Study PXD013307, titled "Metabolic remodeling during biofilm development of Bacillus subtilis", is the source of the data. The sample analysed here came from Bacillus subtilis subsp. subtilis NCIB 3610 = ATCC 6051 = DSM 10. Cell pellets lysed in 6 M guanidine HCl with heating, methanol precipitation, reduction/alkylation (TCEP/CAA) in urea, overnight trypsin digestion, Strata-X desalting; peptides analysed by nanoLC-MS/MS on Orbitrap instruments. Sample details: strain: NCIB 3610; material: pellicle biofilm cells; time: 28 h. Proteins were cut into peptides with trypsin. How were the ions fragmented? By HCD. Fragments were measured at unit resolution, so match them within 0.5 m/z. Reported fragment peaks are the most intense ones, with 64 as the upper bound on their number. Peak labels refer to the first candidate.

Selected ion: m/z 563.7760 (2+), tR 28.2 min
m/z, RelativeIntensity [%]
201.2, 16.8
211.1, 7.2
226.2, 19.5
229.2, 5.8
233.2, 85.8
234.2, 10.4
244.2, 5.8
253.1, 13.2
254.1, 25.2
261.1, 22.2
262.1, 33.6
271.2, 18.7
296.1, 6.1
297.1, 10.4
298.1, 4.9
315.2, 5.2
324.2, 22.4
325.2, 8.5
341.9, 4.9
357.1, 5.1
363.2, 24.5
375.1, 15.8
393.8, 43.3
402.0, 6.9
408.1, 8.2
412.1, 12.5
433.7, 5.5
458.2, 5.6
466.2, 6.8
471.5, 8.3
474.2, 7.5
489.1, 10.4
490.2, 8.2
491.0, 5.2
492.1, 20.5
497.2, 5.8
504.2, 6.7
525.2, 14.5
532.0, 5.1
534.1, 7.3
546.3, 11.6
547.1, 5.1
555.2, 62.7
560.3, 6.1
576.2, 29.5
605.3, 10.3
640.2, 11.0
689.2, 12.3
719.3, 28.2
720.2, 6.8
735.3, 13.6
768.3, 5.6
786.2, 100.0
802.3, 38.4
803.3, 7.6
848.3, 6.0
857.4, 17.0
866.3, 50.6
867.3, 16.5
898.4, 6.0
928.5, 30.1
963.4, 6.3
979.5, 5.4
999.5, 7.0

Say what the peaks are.
a2: 233.2
b2: 261.1
y2: 262.1
y3: 363.2
b3: 408.1
y7^2: 433.7
y4-18: 474.2
y4: 492.1
b4-18: 504.2
prec-18^2: 555.2
y5: 605.3
y6: 719.3
y6+i: 720.2
y7: 866.3
y7+i: 867.3
b8-17: 963.4
y8: 979.5

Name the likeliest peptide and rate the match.
FIM(+15.99)NIETDK (0.99)

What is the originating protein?
Putative efflux system component YknX (yknX, O31710), residues 298 to 306.